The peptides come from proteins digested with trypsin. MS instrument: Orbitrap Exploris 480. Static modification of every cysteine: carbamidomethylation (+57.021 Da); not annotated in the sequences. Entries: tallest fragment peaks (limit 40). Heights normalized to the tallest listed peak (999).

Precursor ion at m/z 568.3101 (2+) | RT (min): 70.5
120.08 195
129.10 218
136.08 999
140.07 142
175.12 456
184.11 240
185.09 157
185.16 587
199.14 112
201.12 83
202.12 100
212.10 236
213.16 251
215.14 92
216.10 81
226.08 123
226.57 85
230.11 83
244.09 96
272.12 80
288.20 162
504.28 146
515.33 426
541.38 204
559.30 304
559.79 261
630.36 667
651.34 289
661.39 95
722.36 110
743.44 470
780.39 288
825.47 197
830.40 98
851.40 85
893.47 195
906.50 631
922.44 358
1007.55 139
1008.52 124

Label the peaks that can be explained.
175.12 → y1 +R
288.20 → y2 +L
515.33 → y4 +NI
630.36 → y5 +D
743.44 → y6 +L
906.50 → y7 +Y
1007.55 → y8 +T
504.28 → y8 2+
230.11 → b2 +QT
212.10 → b2-H2O
830.40 → b7-H2O
202.12 → a2
559.30 → prec-H2O 2+
559.79 → prec-NH3 2+
136.08 → Imm-Y

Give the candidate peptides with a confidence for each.
QTYLDNILR 0.99

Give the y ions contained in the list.
y1, y2, y4, y5, y6, y7 and y8.

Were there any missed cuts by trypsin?
Missed cleavages: none.